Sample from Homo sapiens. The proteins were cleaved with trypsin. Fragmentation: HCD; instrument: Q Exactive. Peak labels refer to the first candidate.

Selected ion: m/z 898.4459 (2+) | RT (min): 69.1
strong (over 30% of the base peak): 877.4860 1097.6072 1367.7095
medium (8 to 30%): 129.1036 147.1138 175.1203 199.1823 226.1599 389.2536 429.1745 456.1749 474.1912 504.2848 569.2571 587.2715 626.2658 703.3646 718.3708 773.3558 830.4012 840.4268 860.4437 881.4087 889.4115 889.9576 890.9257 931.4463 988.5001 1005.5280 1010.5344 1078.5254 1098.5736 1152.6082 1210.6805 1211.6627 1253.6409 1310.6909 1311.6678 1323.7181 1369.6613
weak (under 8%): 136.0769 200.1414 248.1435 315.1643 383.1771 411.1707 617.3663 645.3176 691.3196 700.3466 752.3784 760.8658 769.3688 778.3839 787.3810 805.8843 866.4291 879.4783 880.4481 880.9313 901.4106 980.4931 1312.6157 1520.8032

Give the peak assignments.
ion	m/z
y1	175.1203
y3	389.2536
y4	504.2848
y5	617.3663
y7	877.4860
y8	1005.5280
y9	1152.6082
y10	1253.6409
y11	1310.6909
y12	1367.7095
b6	429.1745
y7-NH3	860.4437
y8-NH3	988.5001
b6-H2O	411.1707
b9-H2O	626.2658
imm. Y	136.0769

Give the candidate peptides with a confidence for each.
ADGGGAGGTFQPYLDTLR (0.99)